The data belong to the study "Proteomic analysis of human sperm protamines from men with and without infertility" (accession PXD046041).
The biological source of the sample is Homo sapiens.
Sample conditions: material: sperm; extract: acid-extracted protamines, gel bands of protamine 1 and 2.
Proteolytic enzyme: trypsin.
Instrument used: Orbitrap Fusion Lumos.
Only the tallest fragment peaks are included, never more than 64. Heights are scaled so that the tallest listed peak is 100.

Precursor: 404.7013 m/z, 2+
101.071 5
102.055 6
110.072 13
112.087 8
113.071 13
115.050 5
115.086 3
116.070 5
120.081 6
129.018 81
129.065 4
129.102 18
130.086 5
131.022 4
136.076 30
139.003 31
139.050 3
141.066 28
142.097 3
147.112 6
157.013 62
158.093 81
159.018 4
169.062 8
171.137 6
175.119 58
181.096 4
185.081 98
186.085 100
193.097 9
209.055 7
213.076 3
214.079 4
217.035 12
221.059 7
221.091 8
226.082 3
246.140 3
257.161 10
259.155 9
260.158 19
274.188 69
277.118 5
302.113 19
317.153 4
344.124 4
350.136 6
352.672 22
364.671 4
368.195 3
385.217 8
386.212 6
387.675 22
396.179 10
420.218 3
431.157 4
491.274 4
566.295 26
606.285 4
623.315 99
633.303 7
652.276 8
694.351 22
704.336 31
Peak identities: AG-CO internal (101.071), imm E (102.055), imm R-NH3 (112.087), AG internal (129.065), imm Y (136.076), a2 (158.093), b2-NH3 (169.062), y1 (175.119), b2 (186.085), GY-CO internal (193.097), GY internal (221.091), b3-NH3 (226.082), y2-NH3 (257.161), y2 (274.188), GYE internal (350.136), y3-H2O (385.217), y4 (566.295), y5-NH3 (606.285), y5 (623.315), y6 (694.351)
Interpretation: NAGYEVR
Assignment confidence: 0.98
Modifications: none; Molecular formula: C34H53N11O12; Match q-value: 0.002; Protein match: Testis-specific H1 histone (H1-7, Q75WM6); Protein positions: 85-91; Measured neutral mass: 807.388 Da; Stretches of unproven order: Y4-E5